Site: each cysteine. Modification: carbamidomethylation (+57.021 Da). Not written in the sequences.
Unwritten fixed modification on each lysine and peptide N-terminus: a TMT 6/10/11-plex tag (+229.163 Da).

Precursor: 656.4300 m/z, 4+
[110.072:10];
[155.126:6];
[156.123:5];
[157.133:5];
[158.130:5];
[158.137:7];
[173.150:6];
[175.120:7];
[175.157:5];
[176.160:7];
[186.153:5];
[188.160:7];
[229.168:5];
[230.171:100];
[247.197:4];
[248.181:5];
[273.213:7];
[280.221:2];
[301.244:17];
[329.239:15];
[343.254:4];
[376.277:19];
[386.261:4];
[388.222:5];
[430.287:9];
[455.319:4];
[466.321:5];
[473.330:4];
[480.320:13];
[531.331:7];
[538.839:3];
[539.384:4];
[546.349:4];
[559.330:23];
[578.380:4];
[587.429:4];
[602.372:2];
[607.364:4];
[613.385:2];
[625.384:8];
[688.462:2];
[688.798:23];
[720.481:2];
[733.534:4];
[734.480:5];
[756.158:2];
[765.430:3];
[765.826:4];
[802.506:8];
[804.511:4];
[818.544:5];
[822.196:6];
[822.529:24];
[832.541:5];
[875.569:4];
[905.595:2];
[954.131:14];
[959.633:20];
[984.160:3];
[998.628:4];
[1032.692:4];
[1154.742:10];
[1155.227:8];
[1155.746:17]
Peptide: VTEPPKKPVPEKK, confident
Modified residues: only the fixed ones | Molecular formula: C108[13C]20H217N22[15N]5O29 | Theoretical neutral mass: 2621.6858 Da | Precursor mass error: +1.9 ppm | Cleavages seen: 8 of 12 | From protein: Titin (Ttn, A2ASS6) | Protein's organism: Mus musculus | Observed mass: 2621.691 Da | Stretches of unproven order: P5-K7, P8-V9, P10-E11
Peak assignments:
- 230.171: intact tag
- 301.244: a_1
- 329.239: b_1
- 376.277: y_1
- 430.287: b_2
- 480.320: y_4++
- 531.331: a_3
- 559.330: b_3
- 578.380: y_6++
- 688.798: y_10+++
- 733.534: y_2
- 734.480: b_7++
- 832.541: b_9++
- 959.633: y_4
- 984.160: y_9++
- 1032.692: y_10++
- 1155.746: y_6

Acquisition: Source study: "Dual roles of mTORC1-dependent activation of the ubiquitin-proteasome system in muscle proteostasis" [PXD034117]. Material from Mus musculus was analysed. Experimental condition: material: skeletal muscle. Proteins were cut into peptides with trypsin. Acquisition was done on Q Exactive HF.